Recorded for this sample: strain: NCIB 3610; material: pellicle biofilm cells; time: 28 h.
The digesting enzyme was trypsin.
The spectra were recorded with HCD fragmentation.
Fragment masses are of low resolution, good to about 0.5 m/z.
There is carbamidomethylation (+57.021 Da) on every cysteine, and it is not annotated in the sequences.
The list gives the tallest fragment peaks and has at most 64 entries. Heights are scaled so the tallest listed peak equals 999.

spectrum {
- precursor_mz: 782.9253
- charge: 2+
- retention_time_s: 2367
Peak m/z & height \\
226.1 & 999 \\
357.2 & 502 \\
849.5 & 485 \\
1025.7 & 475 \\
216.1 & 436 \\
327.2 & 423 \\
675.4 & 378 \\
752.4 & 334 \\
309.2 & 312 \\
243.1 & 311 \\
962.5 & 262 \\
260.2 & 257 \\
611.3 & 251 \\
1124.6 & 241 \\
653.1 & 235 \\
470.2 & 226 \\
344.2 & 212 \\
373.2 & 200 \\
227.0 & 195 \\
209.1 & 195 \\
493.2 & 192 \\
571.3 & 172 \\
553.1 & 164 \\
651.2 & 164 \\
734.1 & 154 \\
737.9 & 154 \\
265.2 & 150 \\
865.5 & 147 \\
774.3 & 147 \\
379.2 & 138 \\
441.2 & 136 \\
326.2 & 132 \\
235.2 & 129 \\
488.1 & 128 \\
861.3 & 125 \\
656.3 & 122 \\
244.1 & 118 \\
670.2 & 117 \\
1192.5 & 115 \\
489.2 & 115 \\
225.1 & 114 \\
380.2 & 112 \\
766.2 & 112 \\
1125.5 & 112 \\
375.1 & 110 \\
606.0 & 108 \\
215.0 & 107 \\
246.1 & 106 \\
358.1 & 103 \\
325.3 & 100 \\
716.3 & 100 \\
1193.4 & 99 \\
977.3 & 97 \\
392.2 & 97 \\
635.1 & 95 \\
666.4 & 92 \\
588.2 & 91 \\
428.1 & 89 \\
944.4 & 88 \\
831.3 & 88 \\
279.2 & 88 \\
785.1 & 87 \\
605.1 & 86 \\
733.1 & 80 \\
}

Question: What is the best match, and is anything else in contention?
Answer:
1. TNKPVCLTYDLIK (high)

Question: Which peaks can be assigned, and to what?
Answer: y8 1025.7, b2 216.1, b3-NH3 327.2, y11++ 675.4, y6 752.4, y2-NH3 243.1, y2 260.2, y10++ 611.3, y9 1124.6, b3 344.2, y3 373.2, y5 651.2, y7 865.5, b4 441.2, b3-H2O 326.2, b10 1192.5, y9 isotope 1125.5, b10 isotope 1193.4

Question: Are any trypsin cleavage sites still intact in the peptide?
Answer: No missed cleavages.

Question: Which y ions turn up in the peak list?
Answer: y2, y3, y5, y6, y7, y8, y9, y10 and y11.

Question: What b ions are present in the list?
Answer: b2, b3, b4 and b10.